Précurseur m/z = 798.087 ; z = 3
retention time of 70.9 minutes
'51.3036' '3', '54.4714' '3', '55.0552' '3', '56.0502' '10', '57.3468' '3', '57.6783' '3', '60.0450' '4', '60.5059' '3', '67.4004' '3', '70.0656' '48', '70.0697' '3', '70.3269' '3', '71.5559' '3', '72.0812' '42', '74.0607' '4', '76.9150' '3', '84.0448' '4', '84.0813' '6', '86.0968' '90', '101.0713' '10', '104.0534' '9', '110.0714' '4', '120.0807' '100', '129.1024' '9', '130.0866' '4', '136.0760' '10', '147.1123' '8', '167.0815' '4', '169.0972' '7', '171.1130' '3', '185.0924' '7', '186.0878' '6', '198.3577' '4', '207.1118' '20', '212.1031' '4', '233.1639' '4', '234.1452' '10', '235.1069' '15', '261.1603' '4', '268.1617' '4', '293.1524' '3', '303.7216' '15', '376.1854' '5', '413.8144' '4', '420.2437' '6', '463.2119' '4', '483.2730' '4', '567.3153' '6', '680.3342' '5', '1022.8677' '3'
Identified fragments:
* 60.0450 = Imm-S
* 70.0656 = Imm-P
* 72.0812 = Imm-V
* 74.0607 = y1²⁺
* 84.0813 = Imm-K-NH3
* 86.0968 = Imm-L/I
* 120.0807 = Imm-F
* 129.1024 = y1-H2O
* 130.0866 = y1-NH3
* 147.1123 = y1
* 167.0815 = int. PS-H2O
* 169.0972 = int. PA
* 171.1130 = b2
* 185.0924 = int. PS
* 207.1118 = int. SF-CO
* 212.1031 = int. PN
* 233.1639 = int. FL-CO
* 234.1452 = y2
* 235.1069 = int. SF
* 261.1603 = int. FL
* 376.1854 = int. FLD
* 420.2437 = y4
* 483.2730 = y9²⁺
* 567.3153 = y5
* 680.3342 = b8-H2O
Top hit: LGTGGPNTPAVSFLDPSLTFSVSK (90%)
Modified residues: none | Calculated monoisotopic mass: 2391.2322 Da | Backbone bonds with an ion: 6 of 23 | Measured neutral mass: 2391.239 Da

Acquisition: organism=Fructobacillus tropaeoli. Sample details: strain: CRL 2034; material: cell-free extract; medium: MRSf; time: 24 h growth; extract: size-exclusion chromatography selenium peak fraction, trypsin digest. Enzyme used for proteolysis: trypsin. The peptide ions were fragmented by HCD; the mass spectrometer was Q Exactive HF.